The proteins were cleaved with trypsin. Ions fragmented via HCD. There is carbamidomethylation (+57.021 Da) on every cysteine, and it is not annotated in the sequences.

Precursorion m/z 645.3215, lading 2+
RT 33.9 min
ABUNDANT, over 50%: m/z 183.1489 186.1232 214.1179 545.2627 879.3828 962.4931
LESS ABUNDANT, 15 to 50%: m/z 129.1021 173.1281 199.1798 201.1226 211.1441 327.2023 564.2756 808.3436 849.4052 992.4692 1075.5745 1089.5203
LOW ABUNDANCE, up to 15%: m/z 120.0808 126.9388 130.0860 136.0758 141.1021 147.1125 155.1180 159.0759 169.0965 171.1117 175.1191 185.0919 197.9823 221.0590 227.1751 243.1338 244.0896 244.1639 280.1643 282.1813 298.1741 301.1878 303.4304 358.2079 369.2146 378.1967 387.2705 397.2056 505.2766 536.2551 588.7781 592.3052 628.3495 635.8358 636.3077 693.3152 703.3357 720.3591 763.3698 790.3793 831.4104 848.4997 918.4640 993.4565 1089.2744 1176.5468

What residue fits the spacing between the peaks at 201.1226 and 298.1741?
The two peaks differ by 97.0515; this matches proline (P), residue mass 97.0528.

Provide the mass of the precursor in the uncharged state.
Mass (neutral) 1288.628 Da, computed as (m/z − 1.00728) × 2.

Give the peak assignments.
ion	m/z
y8	879.3828
y10 2+	545.2627
internal PL-CO	183.1489
y10	1089.5203
y9	992.4692
internal PL	211.1441
y7	808.3436
b2	201.1226
a2	173.1281
y5	564.2756
y1-H2O	129.1021
y6	693.3152
y4	378.1967
y1	147.1125
y11 2+	588.7781
internal PLA	282.1813
y11	1176.5468
b3-H2O	280.1643
y1-NH3	130.0860
internal PLAD	397.2056
internal SP	185.0919
b3	298.1741
y10-H2O 2+	536.2551
parent-H2O 2+	636.3077
internal SPLA	369.2146

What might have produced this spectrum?
ISPLADEWGSSK
P(correct): 99%
Close rivals: nothing close
Further peaks fit a co-eluting peptide: NVIIEQSFGGPK (2+, m/z 644.85): b2 214.1179, y2 244.1639, y3 301.1878, b3 327.2023, y4 358.2079, y5 505.2766, y6 592.3052, y8 849.4052, y9 962.4931, y10 1075.5745